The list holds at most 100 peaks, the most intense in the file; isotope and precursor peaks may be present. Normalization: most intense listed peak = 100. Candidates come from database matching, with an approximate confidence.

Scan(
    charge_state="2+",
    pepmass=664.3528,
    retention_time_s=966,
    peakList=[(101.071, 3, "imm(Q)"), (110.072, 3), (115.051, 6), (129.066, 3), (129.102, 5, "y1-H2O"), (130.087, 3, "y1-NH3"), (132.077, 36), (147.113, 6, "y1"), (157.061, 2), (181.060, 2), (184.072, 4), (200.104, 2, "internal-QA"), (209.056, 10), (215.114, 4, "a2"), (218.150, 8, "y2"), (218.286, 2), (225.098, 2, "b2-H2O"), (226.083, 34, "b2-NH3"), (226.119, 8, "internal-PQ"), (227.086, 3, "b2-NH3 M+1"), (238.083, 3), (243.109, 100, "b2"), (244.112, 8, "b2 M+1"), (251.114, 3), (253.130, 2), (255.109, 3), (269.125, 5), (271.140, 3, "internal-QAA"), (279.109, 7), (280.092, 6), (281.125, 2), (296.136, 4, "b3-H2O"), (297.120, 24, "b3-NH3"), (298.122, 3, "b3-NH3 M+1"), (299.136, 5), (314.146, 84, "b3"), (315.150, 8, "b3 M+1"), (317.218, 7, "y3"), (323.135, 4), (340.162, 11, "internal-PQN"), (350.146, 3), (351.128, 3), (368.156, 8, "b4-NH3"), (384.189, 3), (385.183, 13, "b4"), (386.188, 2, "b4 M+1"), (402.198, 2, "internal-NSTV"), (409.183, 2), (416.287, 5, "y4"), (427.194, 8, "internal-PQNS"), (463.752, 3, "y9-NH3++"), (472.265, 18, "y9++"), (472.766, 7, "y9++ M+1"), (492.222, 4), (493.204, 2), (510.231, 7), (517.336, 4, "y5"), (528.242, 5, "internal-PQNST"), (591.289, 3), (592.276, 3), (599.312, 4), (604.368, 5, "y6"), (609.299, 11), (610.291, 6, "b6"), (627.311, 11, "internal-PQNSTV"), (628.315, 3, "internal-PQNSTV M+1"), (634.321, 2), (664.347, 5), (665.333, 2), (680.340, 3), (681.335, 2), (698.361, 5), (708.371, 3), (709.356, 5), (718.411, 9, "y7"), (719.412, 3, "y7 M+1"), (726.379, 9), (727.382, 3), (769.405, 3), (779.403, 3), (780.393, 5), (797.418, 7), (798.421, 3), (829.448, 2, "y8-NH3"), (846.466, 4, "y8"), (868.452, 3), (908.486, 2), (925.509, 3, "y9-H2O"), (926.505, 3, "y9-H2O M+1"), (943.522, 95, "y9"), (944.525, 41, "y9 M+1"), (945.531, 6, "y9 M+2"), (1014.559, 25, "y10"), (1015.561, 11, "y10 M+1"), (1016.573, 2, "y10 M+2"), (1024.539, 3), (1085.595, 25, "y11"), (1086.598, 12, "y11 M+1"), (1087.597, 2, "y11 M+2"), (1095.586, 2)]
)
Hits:
#1 NQAAPQNSTVVAK, 99%
Modifications: none; Elemental formula: C55H94N18O20; Monoisotopic mass: 1326.6892 Da; Intensity explained: 75%; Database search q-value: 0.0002; Stretches of unproven order: N1-Q2

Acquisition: The proteins underwent trypsin digestion. Note that the instrument was Q Exactive.